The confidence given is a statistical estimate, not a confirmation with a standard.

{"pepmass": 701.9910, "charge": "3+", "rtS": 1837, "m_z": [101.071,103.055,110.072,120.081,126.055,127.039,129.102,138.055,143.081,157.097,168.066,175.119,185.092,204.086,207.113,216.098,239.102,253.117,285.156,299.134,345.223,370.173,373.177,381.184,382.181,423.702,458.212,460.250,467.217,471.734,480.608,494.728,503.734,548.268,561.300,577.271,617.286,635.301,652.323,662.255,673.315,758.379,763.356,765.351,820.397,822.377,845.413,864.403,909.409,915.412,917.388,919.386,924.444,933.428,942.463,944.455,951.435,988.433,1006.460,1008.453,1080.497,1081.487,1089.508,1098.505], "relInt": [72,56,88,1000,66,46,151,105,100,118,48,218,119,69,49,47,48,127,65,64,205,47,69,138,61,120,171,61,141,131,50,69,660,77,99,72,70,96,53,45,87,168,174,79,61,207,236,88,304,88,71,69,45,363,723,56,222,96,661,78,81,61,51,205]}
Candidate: KGSTSSSQTSFPSGGM(ox)TDAVR, 99%
Modified residues: oxidation on M16; Calculated monoisotopic mass: 2102.9539 Da; Cleavages seen: 14 of 20; From protein: Transcription elongation factor S-II (TfIIS, P20232); Position in protein: 134-154; Protein's organism: Drosophila melanogaster; Precursor neutral mass: 2102.951 Da; Order not shown by the fragments: G2-S6, G15-M16, A19-V20
Peak labels: y1 175.119; y3 345.223; y4 460.250; y5 561.300; y7 765.351; y8 822.377; y9 909.409; y10 1006.460; y10²⁺ 503.734; y11²⁺ 577.271; y20²⁺ 988.433; b6 548.268; b7 635.301; b8 763.356; b8²⁺ 382.181; b9 864.403; b10 951.435; b11 1098.505; y8-CH4SO 758.379; y9-CH4SO 845.413; y10-CH4SO 942.463; y10-CH4SO²⁺ 471.734; y10-H2O²⁺ 494.728; b7-H2O 617.286; b8-H2O²⁺ 373.177; b9-H2O²⁺ 423.702; b10-H2O 933.428; b10-H2O²⁺ 467.217; b11-H2O 1080.497; b11-NH3 1081.487; internal-PS-CO 157.097; internal-PS 185.092; internal-SQ 216.098; internal-PSGG 299.134; imm(Q) 101.071; imm(F) 120.081

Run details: Biological source: Drosophila melanogaster. The enzyme used for digestion was trypsin. These are HCD spectra acquired on Q Exactive.